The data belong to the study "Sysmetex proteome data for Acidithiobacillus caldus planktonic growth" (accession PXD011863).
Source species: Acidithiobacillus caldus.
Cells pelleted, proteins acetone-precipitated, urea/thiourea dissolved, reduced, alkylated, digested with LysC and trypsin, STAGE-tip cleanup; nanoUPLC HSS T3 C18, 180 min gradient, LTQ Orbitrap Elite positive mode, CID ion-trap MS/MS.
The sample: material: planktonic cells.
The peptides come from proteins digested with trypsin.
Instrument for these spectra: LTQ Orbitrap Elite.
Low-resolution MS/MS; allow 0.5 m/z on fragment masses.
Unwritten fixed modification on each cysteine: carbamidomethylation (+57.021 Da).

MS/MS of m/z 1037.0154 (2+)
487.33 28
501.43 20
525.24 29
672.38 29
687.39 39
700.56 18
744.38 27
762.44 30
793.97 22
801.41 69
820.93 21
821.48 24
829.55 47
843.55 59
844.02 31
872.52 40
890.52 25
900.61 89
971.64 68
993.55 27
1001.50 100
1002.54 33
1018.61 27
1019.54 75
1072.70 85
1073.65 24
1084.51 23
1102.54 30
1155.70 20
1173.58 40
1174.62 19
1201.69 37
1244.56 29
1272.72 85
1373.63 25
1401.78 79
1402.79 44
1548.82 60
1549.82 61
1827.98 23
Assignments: {"487.33": "y5", "700.56": "y7", "829.55": "y8", "900.61": "y9", "971.64": "y10", "1072.70": "y11", "1201.69": "y12", "1272.72": "y13", "1401.78": "y14", "1548.82": "y15", "843.55": "y16²⁺", "525.24": "b6", "672.38": "b7", "801.41": "b8", "872.52": "b9", "1001.50": "b10", "501.43": "b10²⁺", "1102.54": "b11", "1173.58": "b12", "1244.56": "b13", "1373.63": "b14", "687.39": "b14²⁺", "744.38": "b15²⁺", "793.97": "b16²⁺", "1827.98": "b19", "1084.51": "b11-H2O", "1155.70": "b12-H2O", "1002.54": "b10+i", "1073.65": "y11+i", "1174.62": "b12+i", "1402.79": "y14+i", "1549.82": "y15+i"}
Leading candidate: AGSTAHFEAETAAENVAAVVK
Assignment confidence: 0.99
Mods: none
Intensity explained: 84%
Bond coverage: 13 of 20
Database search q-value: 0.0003
Organism: Acidithiobacillus caldus
Measured neutral mass: 2072.016 Da
Order taken from the database: A1-A5, A17-V19, V20-K21